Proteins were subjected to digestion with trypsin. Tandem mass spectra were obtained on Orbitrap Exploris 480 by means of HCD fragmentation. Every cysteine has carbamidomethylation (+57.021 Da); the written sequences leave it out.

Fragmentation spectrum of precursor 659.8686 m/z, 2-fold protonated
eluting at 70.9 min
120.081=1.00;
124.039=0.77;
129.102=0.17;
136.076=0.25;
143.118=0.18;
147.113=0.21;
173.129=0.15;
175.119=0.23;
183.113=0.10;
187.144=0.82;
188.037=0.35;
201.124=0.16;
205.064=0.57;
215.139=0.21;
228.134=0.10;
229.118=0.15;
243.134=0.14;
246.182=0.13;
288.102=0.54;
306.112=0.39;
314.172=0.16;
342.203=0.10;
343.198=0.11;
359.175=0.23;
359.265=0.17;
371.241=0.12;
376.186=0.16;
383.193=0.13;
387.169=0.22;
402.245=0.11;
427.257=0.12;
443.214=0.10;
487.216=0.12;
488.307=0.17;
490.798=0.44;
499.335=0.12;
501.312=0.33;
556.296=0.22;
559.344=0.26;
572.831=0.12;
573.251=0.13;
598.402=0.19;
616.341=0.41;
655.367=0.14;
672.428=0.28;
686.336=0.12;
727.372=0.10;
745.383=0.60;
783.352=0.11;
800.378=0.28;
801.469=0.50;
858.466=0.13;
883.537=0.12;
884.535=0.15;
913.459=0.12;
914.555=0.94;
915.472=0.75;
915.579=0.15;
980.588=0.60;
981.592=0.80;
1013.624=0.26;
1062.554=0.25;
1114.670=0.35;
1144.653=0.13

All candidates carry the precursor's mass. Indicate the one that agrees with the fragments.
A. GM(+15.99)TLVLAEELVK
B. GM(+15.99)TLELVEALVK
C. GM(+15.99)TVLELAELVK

Result: C, GM(+15.99)TVLELAELVK.

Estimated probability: 0.99
Annotated peaks: 129.102 is y1-H2O+, 147.113 is y1+, 205.064 is b2+, 246.182 is y2+, 288.102 is b3-H2O+, 306.112 is b3+, 314.172 is internal-ELA, 342.203 is internal-VLE, 359.265 is y3+, 387.169 is b4-H2O+, 427.257 is internal-LELA, 443.214 is internal-ELAE, 488.307 is y4+, 559.344 is y5+, 672.428 is y6+, 801.469 is y7+, 914.555 is y8+, 1013.624 is y9+, 1114.670 is y10+
Probably co-isolated: DKEEALNLFGLEDVNLR, 3+, precursor 659.01. Ions: 175.119 is y1+, 402.245 is y3+, 501.312 is y4+, 573.251 is b5+, 616.341 is y5+, 686.336 is b6+, 745.383 is y6+, 800.378 is b7+, 858.466 is y7+, 913.459 is b8+, 1062.554 is y9+